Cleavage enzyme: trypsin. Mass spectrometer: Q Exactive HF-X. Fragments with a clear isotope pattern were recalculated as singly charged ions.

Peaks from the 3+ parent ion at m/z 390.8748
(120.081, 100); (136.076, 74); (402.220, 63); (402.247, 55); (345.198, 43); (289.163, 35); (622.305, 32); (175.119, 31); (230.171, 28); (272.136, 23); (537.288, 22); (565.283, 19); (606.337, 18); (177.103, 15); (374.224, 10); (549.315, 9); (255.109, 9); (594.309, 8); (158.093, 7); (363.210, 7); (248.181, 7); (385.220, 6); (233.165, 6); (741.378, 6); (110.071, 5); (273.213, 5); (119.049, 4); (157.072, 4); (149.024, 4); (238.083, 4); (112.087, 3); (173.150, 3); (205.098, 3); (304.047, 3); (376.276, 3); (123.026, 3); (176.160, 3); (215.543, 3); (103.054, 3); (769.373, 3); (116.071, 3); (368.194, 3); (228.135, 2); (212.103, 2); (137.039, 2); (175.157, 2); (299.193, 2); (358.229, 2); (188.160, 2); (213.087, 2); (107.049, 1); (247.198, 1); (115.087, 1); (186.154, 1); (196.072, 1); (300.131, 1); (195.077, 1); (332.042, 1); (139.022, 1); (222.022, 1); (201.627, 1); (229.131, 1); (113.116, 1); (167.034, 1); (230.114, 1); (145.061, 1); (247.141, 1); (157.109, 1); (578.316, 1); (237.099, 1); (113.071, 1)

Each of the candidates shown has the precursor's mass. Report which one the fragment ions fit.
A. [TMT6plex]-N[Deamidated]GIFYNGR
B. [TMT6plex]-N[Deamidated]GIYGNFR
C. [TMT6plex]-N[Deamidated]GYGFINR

C; [TMT6plex]-N[Deamidated]GYGFINR.

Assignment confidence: 0.99
Identified fragments:
ion	m/z
imm F	120.081
imm Y	136.076
b2	402.220
y3	402.247
b1	345.198
y2	289.163
b4	622.305
y1	175.119
cleaved tag	230.171
y2-NH3	272.136
a3	537.288
b3	565.283
y5	606.337
internal GF-CO	177.103
a2	374.224
y4	549.315
a4	594.309
y1-NH3	158.093
y3-NH3	385.220
a5	741.378
imm R-NH3	112.087
internal GF	205.098
b5	769.373
internal IN	228.135
y3²⁺	201.627
y1-H2O	157.109